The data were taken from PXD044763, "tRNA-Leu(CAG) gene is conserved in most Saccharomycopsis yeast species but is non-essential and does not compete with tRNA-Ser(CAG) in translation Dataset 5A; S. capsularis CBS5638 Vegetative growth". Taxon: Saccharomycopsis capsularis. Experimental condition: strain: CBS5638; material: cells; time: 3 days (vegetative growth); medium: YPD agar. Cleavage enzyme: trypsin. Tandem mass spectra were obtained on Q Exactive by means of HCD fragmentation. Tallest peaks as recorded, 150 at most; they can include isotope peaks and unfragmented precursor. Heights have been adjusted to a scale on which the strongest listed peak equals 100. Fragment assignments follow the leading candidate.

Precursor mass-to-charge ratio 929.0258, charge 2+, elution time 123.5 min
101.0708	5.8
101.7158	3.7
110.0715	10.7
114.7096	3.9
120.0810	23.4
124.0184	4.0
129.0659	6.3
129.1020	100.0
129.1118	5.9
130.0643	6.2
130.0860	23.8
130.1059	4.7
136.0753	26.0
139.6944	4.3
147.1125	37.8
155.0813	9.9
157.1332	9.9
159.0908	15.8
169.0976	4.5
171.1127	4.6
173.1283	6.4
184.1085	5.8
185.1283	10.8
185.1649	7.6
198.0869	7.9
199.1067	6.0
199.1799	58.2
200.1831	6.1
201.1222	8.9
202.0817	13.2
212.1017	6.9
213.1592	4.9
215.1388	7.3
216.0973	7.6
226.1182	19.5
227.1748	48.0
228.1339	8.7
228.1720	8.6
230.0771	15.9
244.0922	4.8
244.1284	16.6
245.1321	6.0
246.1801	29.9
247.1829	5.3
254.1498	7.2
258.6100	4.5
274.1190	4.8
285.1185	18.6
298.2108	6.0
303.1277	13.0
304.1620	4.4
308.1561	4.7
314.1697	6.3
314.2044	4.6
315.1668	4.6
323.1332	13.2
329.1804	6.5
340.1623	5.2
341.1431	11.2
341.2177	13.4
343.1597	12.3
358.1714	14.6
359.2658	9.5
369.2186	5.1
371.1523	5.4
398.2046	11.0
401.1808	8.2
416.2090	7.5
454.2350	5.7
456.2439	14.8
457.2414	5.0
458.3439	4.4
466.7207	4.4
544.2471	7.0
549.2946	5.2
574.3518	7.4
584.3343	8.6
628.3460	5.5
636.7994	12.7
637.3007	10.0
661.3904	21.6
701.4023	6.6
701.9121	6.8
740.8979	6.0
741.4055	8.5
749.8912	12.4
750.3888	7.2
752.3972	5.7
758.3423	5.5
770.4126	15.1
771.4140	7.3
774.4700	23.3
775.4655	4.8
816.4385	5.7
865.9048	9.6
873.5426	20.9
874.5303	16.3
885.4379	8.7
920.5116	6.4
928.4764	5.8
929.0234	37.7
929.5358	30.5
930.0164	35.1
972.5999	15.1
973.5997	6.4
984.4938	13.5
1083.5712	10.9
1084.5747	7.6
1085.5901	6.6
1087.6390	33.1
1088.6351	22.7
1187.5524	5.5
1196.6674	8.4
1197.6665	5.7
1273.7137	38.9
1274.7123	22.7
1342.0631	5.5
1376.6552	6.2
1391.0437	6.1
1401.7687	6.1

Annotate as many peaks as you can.
147.1125  y(1)
246.1801  y(2)
359.2658  y(3)
574.3518  y(5)
661.3904  y(6)
774.4700  y(7)
873.5426  y(8)
972.5999  y(9)
1087.6390  y(10)
1273.7137  y(11)
701.4023  y(12) 2+
227.1748  b(2)
341.2177  b(3)
456.2439  b(4)
584.3343  b(5)
770.4126  b(6)
885.4379  b(7)
984.4938  b(8)
1083.5712  b(9)
1196.6674  b(10)
749.8912  b(13) 2+
129.1020  y(1)-H2O
130.0860  y(1)-NH3
228.1720  y(2)-H2O
628.3460  y(11)-H2O 2+
752.3972  b(6)-H2O
740.8979  b(13)-H2O 2+
199.1799  a(2)
920.5116  p-NH3 2+
929.0234  p 2+
173.1283  internal-LS-CO
185.1649  internal-VL-CO
198.0869  internal-NT-H2O
201.1222  internal-LS
202.0817  internal-SN
213.1592  internal-VL
215.1388  internal-TL
216.0973  internal-NT
228.1339  internal-LN
230.0771  internal-ND
244.1284  internal-DK
285.1185  internal-SNT-H2O
303.1277  internal-SNT
314.1697  internal-DVV
314.2044  internal-TLV
315.1668  internal-LSN
329.1804  internal-NTL
343.1597  internal-LND
358.1714  internal-NDK
401.1808  internal-WDV
544.2471  internal-NDKW
159.0908  immonium W
200.1831  a(2) isotope
245.1321  internal-DK isotope
247.1829  y(2) isotope
741.4055  b(13)-H2O 2+ isotope
750.3888  b(13) 2+ isotope
771.4140  b(6) isotope
973.5997  y(9) isotope
1084.5747  b(9) isotope
1088.6351  y(10) isotope
1197.6665  b(10) isotope
1274.7123  y(11) isotope

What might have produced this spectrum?
- LLNDKWDVVLSNTLVK (confidence 99%)

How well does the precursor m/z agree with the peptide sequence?
The theoretical value, m/z 929.0277, yields a relative error of -2.0 ppm.

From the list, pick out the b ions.
b2, b3, b4, b5, b6, b7, b8, b9, b10 and b13.

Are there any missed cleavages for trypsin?
Cleavage was missed after K5, for a total of 1.